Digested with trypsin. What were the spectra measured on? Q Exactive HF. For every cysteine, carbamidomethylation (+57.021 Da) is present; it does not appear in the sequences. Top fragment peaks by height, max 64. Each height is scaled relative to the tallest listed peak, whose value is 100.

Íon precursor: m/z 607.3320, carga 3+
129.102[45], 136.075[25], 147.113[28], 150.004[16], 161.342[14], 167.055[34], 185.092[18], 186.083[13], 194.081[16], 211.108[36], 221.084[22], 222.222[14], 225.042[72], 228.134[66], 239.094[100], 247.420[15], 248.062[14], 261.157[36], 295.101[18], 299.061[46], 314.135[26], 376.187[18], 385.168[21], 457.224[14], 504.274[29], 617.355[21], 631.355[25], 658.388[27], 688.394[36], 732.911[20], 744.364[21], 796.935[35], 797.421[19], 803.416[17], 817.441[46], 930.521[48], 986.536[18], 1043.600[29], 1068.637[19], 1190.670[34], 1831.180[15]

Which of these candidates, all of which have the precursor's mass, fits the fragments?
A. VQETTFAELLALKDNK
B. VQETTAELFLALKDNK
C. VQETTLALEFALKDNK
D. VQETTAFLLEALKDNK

Candidate D. Matched ions (b and y): 10 for A, 10 for B, 9 for C and 13 for D.

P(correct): 99%
Peak annotations: y_1-H2O+ = 129.102, y_1+ = 147.113, b_2-NH3+ = 211.108, b_2+ = 228.134, y_2+ = 261.157, y_3+ = 376.187, y_4+ = 504.274, y_5+ = 617.355, y_11++ = 631.355, y_6+ = 688.394, y_14++ = 796.935, y_7+ = 817.441, y_8+ = 930.521, b_9-NH3+ = 986.536, y_9+ = 1043.600, y_10+ = 1190.670